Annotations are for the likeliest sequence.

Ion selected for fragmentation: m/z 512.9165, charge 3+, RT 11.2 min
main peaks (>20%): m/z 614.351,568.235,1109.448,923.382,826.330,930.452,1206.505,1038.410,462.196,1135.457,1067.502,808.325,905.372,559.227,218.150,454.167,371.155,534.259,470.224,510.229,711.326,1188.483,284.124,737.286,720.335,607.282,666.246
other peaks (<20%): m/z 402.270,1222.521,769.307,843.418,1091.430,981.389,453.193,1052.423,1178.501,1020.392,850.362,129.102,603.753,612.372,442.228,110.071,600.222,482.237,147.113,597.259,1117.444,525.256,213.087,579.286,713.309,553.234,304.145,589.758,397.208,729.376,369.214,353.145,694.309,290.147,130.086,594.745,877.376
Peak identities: 147.113 [y1], 218.150 [y2], 402.270 [y4], 614.351 [y6], 729.376 [y7], 843.418 [y8], 930.452 [y9], 1067.502 [y10], 534.259 [y10²⁺], 720.335 [y14²⁺], 371.155 [b4], 470.224 [b5], 607.282 [b6], 304.145 [b6²⁺], 694.309 [b7], 923.382 [b9], 462.196 [b9²⁺], 1135.457 [b11], 568.235 [b11²⁺], 1206.505 [b12], 603.753 [b12²⁺], 129.102 [y1-H2O], 130.086 [y1-NH3], 525.256 [y10-H2O²⁺], 353.145 [b4-H2O], 905.372 [b9-H2O], 453.193 [b9-H2O²⁺], 1117.444 [b11-H2O], 559.227 [b11-H2O²⁺], 1188.483 [b12-H2O], 594.745 [b12-H2O²⁺], 442.228 [a5], 579.286 [a6], 1178.501 [a12], 213.087 [internal DP], 284.124 [internal PDA], 397.208 [internal PDAI], 454.167 [internal HSND], 110.071 [imm(H)]
Candidate sequences: {"PGSEVHSNDPDAIAK": "99%"}
Modifications: none; Chemical formula: C64H101N19O25; Bond coverage: 11 of 14; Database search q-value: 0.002; Precursor neutral mass: 1535.728 Da; Cleavage: one end was not made by the enzyme; Order not shown by the fragments: G2-E4, P10-D11

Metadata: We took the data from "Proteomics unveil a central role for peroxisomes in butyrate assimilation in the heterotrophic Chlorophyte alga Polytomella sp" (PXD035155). Biological source: Polytomella sp. SAG 198.80. Conditions of this sample: strain: SAG 198.80; material: cells; medium: HAP medium with acetate (1 gC/L); time: exponential growth phase. The peptides result from digestion with trypsin. Instrument of acquisition: Q Exactive HF.